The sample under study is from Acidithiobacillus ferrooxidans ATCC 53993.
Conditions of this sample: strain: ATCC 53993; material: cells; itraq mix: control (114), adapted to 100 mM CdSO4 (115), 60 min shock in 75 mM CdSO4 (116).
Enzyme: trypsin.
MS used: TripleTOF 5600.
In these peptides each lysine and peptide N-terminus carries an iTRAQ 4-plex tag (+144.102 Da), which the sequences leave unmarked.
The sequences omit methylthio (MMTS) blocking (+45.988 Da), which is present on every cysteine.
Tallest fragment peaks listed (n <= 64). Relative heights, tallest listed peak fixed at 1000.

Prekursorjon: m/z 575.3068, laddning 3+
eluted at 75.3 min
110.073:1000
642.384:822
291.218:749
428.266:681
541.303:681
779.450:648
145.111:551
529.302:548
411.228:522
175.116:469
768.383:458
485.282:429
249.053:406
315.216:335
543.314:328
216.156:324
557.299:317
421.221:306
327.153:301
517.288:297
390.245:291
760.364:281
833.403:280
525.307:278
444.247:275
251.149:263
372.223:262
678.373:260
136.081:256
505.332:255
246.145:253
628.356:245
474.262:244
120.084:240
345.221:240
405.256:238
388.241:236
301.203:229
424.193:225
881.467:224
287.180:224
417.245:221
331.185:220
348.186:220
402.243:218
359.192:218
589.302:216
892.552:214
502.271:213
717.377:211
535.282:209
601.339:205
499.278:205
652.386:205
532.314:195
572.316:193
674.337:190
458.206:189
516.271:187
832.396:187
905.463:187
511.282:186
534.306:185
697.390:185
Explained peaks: 175.116 y1+, 428.266 y4+, 529.302 y5+, 642.384 y6+, 779.450 y7+, 892.552 y8+, 345.221 b2+, 589.302 b4+, 832.396 b6+, 411.228 y4-NH3+, 511.282 y5-H2O+, 525.307 b4-CH4SO+, 881.467 b7-CH4SO+, 717.377 b12-NH3++, 110.073 imm(H)
Suggested sequence: ISPM(+15.99)ENLHITPGVR
How sure: near certain
Could also be: none close
Calculated mass: 1722.9209 Da | Share of listed intensity explained: 32% | Backbone bonds with an ion: 8 of 13 | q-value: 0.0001 | Species: Acidithiobacillus ferrooxidans | Measured neutral mass: 1722.899 Da | Residues whose order the peaks leave open: I1-S2, P3-M4, E5-N6, P11-V13